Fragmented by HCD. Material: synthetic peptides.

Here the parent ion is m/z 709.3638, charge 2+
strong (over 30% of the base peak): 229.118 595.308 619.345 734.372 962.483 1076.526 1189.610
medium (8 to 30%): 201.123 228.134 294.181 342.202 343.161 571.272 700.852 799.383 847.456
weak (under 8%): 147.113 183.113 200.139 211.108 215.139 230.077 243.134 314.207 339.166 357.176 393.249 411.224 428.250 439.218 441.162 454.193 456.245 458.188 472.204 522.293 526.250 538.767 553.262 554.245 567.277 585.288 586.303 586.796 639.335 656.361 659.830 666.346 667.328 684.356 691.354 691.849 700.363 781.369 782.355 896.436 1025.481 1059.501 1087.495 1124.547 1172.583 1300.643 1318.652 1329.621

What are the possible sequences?
VEINDLDPEVFK
Conf.: 99%

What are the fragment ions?
147.113: y1; 294.181: y2; 393.249: y3; 522.293: y4; 619.345: y5; 734.372: y6; 847.456: y7; 962.483: y8; 1076.526: y9; 538.767: y9++; 1189.610: y10; 595.308: y10++; 1318.652: y11; 659.830: y11++; 229.118: b2; 342.202: b3; 456.245: b4; 571.272: b5; 684.356: b6; 799.383: b7; 896.436: b8; 1025.481: b9; 1124.547: b10; 1059.501: y9-NH3; 1172.583: y10-NH3; 586.303: y10-H2O++; 586.796: y10-NH3++; 1300.643: y11-H2O; 211.108: b2-H2O; 439.218: b4-NH3; 553.262: b5-H2O; 554.245: b5-NH3; 666.346: b6-H2O; 667.328: b6-NH3; 781.369: b7-H2O; 782.355: b7-NH3; 201.123: a2; 314.207: a3; 428.250: a4; 656.361: a6; 700.363: parent-H2O++; 700.852: parent-NH3++; 200.139: internal IN-CO; 215.139: internal EI-CO; 228.134: internal IN; 230.077: internal ND; 243.134: internal EI; 339.166: internal EIN-H2O; 343.161: internal IND; 357.176: internal EIN; 458.188: internal NDLD; 472.204: internal EIND

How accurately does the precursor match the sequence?
Theoretical m/z = 709.3641, thus error = -0.4 ppm.